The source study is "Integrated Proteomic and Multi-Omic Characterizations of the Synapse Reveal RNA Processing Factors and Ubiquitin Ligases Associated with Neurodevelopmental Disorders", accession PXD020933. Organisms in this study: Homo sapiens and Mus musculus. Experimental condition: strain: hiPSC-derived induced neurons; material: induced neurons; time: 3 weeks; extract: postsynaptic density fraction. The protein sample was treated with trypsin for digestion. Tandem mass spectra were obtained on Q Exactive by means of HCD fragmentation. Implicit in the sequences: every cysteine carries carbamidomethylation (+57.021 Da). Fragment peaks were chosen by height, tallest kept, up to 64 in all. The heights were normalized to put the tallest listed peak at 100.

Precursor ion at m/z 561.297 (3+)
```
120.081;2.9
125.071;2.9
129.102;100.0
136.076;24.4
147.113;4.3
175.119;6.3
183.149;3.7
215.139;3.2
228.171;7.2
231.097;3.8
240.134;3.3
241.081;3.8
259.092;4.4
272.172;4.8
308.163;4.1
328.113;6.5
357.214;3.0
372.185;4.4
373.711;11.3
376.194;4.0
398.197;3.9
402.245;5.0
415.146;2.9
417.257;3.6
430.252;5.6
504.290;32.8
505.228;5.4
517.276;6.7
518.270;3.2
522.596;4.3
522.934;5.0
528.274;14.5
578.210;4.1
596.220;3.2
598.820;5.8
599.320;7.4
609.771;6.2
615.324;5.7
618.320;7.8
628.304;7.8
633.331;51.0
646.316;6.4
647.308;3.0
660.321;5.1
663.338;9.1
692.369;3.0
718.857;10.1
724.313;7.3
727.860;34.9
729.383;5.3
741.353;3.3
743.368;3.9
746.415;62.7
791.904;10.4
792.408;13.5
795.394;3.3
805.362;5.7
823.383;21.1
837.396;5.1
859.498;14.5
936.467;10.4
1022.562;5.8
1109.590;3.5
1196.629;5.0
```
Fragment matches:
129.102,y1-H2O
136.076,immonium Y
147.113,y1
228.171,b2
231.097,int(EE-CO)
241.081,int(EE-H2O)
259.092,int(EE)
308.163,y5-H2O++
357.214,b3
373.711,y6++
417.257,y3
430.252,y7++
504.290,y4
528.274,y13+++
598.820,y10++
599.320,y10++ 13C
615.324,y5-H2O
633.331,y5
660.321,b6
663.338,y11++
718.857,y12-H2O++
727.860,y12++
729.383,y6-NH3
746.415,y6
791.904,y13++
792.408,y13++ 13C
795.394,a7
823.383,b7
859.498,y7
936.467,b8
1022.562,y8
1109.590,y9
1196.629,y10
Proposed peptides:
1. VKEESSYILESNRK (50%)
2. VKEESSYLLESNRK (50%)
The I/L forms fit the peaks equally well.
Likely co-fragmented peptide: KFQGIKHECQANGPEDLNR, 4+, precursor 561.03. Ions: y1 175.119, y3 402.245, y4 517.276, y5 646.316, y6 743.368